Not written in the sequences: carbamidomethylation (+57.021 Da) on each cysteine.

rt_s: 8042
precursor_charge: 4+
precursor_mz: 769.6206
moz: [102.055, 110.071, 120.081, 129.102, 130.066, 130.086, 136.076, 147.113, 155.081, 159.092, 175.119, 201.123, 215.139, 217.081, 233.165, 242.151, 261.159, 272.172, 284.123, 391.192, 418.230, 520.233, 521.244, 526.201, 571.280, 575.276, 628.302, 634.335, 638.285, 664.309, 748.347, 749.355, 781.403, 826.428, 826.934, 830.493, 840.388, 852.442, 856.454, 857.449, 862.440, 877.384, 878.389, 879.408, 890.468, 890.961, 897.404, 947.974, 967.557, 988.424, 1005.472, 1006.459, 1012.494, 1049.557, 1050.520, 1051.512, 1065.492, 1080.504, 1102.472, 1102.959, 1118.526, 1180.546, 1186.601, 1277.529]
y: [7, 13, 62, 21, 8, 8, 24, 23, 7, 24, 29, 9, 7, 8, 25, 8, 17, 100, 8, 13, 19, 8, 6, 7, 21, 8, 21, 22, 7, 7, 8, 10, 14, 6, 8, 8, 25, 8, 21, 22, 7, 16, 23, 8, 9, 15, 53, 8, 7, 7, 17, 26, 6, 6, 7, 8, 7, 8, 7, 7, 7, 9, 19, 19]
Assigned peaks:
- y_1 +K, 147.113
- y_4 +AAE, 418.230
- y_8, 830.493
- y_9 +H, 967.557
- y_16^2+, 826.428
- y_18^2+ +GA, 890.468
- y_19^2+ +D, 947.974
- b_5, 571.280
- b_6 +G, 628.302
- b_8 +PD, 840.388
- b_9 +G, 897.404
- b_11 +PA, 1065.492
- y_1-18, 129.102
- y_1-17, 130.086
- y_2-17^2+, 130.066
- b_9-18, 879.408
- b_13-18, 1277.529
- internal VAA, 242.151
- internal PAD, 284.123
- imm(E), 102.055
- imm(H), 110.071
- y_16^2+ M+1, 826.934
Interpretation: LREGDGPDGPADDGAGAQADLEHSLLVAAEK via the M+1 peak
Probability correct: 0.85
Also possible: none of these (0.15)
PTMs: none; Chemical formula: C128H204N38O50; Backbone bonds with an ion: 12 of 30; Organism: Homo sapiens

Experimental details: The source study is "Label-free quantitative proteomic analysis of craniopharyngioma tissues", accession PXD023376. The sample was prepared from Homo sapiens. Sample details: material: tumor tissue; clinical group: adamantinomatous craniopharyngioma. Protease for the digest: trypsin. Tandem mass spectra were obtained on Q Exactive Plus by means of HCD fragmentation.